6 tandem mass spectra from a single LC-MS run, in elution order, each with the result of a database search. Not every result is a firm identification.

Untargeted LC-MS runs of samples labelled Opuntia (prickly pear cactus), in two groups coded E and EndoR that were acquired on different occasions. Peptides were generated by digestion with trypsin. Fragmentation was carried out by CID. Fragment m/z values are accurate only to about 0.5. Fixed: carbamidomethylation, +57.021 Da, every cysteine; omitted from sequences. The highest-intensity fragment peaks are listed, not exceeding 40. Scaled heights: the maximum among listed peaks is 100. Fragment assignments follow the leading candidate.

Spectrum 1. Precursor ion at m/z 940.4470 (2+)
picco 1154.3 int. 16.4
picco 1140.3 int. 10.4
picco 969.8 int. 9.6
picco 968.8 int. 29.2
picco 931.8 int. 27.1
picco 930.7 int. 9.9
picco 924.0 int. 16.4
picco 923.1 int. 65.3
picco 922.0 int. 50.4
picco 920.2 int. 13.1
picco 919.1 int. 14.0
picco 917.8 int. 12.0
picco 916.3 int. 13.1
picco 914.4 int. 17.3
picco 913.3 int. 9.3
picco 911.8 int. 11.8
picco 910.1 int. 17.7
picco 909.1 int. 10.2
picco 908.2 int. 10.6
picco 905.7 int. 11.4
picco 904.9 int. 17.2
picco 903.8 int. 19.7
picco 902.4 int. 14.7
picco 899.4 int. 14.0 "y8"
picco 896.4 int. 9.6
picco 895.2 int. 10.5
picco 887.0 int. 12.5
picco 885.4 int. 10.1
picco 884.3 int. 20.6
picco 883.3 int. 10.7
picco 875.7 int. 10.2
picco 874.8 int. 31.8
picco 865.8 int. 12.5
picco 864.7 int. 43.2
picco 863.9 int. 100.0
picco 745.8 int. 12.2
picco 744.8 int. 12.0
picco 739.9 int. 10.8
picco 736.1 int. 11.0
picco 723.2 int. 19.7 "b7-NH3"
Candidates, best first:
1. DHADVSN(deam)QLYANYAIGK [long shot]

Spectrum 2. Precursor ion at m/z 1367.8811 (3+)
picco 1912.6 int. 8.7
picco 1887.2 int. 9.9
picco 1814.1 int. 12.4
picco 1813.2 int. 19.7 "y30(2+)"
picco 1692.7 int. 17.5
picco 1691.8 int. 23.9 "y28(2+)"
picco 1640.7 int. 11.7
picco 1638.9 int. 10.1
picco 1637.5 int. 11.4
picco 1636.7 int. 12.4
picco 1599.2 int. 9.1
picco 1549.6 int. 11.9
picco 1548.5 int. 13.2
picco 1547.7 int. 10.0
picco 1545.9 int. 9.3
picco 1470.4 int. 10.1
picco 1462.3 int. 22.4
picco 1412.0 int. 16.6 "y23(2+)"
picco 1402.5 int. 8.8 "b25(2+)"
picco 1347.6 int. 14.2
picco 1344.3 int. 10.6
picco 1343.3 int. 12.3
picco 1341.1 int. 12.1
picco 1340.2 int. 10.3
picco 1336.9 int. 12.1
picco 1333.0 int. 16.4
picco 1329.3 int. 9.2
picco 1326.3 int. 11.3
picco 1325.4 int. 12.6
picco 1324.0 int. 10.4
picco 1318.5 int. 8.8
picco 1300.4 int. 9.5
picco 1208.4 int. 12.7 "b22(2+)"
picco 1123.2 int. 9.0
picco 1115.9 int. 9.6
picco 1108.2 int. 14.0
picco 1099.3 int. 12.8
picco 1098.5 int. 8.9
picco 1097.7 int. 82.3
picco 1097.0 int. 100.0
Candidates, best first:
1. SLGAFGWGEEEDGDEKEEATYDEEEEEEEEDVYEK with an M+1 precursor [toss-up]

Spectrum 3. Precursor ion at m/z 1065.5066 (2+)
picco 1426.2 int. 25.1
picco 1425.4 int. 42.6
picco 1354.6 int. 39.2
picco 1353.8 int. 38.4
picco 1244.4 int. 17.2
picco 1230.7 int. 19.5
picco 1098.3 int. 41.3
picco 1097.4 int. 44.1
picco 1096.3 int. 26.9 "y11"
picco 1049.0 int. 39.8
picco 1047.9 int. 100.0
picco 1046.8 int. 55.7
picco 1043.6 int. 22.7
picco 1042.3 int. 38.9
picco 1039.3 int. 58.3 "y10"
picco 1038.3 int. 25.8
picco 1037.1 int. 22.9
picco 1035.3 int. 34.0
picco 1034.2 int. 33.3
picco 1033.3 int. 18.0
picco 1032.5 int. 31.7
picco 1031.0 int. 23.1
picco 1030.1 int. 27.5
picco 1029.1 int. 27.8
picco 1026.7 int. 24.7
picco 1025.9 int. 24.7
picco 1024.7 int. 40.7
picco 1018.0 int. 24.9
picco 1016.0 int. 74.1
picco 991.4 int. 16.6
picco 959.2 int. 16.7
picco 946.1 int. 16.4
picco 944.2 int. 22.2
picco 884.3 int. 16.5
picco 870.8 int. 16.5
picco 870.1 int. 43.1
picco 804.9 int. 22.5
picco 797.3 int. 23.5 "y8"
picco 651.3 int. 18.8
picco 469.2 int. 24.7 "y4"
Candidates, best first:
1. NYMDAQYFGEIGIGTPPQK with an M+1 precursor [long shot]

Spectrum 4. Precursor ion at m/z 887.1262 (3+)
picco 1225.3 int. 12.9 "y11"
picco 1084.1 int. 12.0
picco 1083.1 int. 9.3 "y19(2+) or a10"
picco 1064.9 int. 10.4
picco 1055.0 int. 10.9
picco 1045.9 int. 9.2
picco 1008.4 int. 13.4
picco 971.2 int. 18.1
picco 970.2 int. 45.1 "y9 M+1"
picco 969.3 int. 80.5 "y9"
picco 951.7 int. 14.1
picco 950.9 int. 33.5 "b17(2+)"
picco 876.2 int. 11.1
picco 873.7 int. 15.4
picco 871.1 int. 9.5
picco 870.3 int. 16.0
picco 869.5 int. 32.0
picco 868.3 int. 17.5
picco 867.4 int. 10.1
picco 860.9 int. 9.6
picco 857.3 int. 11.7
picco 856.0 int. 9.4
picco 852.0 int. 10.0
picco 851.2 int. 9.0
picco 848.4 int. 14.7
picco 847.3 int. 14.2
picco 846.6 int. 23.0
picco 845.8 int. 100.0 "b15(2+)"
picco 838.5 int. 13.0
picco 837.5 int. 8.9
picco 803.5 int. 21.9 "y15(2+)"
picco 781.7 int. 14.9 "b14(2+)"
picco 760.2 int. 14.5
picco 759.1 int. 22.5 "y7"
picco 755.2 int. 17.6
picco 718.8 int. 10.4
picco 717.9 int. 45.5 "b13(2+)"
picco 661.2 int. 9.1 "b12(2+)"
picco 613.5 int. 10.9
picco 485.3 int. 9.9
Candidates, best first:
1. HGN(deam)GQPEWFGPLIQQPLPSTVLSR [likely]
2. HGNGQ(deam)PEWFGPLIQQPLPSTVLSR [long shot]
These differ only in where the modification sits.

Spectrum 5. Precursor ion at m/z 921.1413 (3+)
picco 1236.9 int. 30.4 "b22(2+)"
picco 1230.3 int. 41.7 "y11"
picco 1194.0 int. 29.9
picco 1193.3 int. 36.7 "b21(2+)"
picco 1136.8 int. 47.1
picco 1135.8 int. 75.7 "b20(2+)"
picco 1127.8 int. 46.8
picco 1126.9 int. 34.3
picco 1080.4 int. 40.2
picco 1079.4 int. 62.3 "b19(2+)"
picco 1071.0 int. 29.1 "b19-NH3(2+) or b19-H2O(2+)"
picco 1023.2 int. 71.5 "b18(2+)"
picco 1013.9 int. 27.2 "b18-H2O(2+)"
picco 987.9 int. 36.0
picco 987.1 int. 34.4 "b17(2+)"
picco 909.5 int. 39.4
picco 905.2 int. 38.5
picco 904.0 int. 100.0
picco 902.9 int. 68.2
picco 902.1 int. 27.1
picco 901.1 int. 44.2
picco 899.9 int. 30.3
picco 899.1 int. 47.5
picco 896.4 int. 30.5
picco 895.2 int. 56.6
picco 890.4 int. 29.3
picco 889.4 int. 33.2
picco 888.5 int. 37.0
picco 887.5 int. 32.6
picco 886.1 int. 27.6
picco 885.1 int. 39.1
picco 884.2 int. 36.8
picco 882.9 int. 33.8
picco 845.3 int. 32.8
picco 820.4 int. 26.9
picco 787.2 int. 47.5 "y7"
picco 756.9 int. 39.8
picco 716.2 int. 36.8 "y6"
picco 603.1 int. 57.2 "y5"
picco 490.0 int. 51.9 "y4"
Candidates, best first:
1. FLVQEQKEENATIEDAQAIIDSIR with an M+1 precursor [very likely]
Molecular formula: C119H194N32O43 | Backbone bonds with an ion: 7 of 23 | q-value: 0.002 | Order taken from the database: F1-I13, E14-Q17, I23-R24

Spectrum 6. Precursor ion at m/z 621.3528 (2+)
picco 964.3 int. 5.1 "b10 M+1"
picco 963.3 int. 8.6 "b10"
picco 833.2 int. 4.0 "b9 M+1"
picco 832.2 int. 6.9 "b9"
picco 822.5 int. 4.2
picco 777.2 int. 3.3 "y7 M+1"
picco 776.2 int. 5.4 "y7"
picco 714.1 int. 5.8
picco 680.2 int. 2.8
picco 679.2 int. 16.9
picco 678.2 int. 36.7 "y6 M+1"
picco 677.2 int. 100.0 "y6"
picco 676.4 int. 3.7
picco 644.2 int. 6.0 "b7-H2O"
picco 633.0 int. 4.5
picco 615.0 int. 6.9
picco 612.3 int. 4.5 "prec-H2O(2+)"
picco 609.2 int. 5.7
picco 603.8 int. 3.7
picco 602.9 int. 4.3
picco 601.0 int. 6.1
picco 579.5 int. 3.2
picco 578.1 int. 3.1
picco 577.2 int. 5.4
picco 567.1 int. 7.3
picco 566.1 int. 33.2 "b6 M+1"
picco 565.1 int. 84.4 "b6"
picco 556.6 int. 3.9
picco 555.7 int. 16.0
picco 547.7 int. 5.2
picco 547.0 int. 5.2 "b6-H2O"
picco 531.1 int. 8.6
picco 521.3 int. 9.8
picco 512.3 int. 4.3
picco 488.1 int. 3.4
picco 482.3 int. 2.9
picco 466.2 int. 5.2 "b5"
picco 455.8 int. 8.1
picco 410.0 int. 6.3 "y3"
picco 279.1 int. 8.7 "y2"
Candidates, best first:
1. TVPPAVPGIMFL [likely]